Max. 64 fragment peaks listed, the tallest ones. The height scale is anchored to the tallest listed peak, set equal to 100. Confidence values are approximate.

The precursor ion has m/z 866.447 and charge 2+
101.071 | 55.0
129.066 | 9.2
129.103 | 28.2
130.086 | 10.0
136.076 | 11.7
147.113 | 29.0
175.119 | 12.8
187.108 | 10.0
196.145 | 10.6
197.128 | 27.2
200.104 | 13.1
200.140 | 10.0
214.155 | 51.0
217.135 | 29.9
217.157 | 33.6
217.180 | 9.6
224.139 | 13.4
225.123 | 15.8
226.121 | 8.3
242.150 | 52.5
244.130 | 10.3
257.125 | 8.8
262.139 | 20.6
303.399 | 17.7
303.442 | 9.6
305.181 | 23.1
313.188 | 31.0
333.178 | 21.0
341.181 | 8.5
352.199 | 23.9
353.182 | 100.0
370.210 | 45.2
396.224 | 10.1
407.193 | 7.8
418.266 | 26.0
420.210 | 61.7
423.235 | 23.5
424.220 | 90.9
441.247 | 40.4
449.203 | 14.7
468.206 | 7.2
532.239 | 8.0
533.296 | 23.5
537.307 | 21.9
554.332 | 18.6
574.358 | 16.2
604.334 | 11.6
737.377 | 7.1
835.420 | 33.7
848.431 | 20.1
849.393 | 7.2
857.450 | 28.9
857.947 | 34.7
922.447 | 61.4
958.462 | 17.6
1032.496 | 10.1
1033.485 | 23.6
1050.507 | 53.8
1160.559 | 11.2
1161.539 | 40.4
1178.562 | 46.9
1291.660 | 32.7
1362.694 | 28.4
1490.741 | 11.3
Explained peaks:
a1	101.071
y1-H2O	129.103
y1-NH3	130.086
y1	147.113
internal-QA	200.104
a2	214.155
b2-H2O	224.139
b2-NH3	225.123
b2	242.150
y2-H2O	244.130
internal-QQ	257.125
y2	262.139
internal-LQA	313.188
y3	333.178
b3-H2O	352.199
b3-NH3	353.182
b3	370.210
y4	420.210
b4-H2O	423.235
b4-NH3	424.220
b4	441.247
y5	533.296
b5-NH3	537.307
b5	554.332
y6	604.334
y9	835.420
p-H2O++	857.450
p-NH3++	857.947
y10	922.447
y11-H2O	1032.496
y11-NH3	1033.485
y11	1050.507
y12-H2O	1160.559
y12-NH3	1161.539
y12	1178.562
y13	1291.660
y14	1362.694
y15	1490.741
First choice: QLQALQQSGSSALSADK (confident, 99%)
Modified residues: none | Bonds covered: 13 of 16 | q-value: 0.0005 | Source protein: Angiotensin-converting enzyme 2 (Ace2, Q8R0I0) | Position in protein: 96-112 | Taxon: Mus musculus | Residues the ladder does not order: Q1-L2, G9-S11

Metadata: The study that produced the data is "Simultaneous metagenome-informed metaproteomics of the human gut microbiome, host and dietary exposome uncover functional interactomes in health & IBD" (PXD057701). Species in the dataset: Homo sapiens and Mus musculus. Protease: trypsin. Fragmentation was carried out by HCD.